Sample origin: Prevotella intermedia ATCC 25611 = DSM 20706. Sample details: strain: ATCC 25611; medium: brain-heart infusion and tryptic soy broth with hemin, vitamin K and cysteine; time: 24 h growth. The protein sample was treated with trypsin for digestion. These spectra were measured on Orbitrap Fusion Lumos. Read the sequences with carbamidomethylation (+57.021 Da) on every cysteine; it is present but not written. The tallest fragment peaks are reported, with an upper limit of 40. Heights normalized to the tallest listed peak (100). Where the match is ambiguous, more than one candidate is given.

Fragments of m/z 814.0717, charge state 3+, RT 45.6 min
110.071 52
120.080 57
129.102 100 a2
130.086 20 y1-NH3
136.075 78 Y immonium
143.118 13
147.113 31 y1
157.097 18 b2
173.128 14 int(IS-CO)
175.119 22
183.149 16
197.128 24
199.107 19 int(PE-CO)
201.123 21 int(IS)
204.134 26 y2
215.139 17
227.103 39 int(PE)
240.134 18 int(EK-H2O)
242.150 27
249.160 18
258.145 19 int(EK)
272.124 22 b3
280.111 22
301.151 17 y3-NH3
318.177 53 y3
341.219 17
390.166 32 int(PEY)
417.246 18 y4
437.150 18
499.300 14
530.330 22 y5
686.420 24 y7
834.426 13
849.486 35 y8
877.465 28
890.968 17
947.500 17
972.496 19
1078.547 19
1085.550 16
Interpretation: VGDPEYISGEKDW[Oxidation]VYGVLVNGK
Assignment confidence: long shot
Neutral mass: 2439.193 Da